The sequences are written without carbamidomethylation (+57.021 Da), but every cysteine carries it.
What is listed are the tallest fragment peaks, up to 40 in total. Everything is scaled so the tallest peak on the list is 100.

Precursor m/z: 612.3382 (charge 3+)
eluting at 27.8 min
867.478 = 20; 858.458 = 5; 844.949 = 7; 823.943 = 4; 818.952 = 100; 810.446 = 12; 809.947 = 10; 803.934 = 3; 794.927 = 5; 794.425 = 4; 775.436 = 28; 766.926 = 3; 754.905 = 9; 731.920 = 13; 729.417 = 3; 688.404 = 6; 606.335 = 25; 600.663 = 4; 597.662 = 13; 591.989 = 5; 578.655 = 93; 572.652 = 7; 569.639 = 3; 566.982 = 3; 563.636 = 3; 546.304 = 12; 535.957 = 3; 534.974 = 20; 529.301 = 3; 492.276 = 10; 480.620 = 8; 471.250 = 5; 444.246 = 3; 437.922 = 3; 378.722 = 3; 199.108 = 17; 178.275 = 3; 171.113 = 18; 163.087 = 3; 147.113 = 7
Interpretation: TPSSSSLSQRVRSTLTK (confidence 0.90)
PTMs: none
Chemical formula: C75H135N25O28
Theoretical neutral mass: 1833.9908 Da
Precursor mass error: +1.1 ppm
Backbone bonds with an ion: 7 of 16
Protein match: Rac GTPase-activating protein 1 (RACGAP1, Q9H0H5)
Taxon: Homo sapiens
Identified fragments:
* 147.113 = y1
* 171.113 = a2
* 199.108 = b2
* 546.304 = y15+++
* 578.655 = y16+++
* 606.335 = prec-H2O+++
* 688.404 = y12++
* 731.920 = y13++
* 766.926 = y14-NH3++
* 775.436 = y14++
* 794.425 = b15++
* 794.927 = b15++ 13C
* 809.947 = y15-H2O++
* 810.446 = y15-NH3++
* 818.952 = y15++
* 844.949 = b16++
* 867.478 = y16++

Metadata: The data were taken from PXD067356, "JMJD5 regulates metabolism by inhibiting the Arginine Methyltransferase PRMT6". Species in the dataset: Homo sapiens and Mus musculus. Sample details: genotype: JMJD5 wild type. The proteins had been digested by trypsin. Recorded with HCD fragmentation (instrument: Orbitrap Fusion Lumos).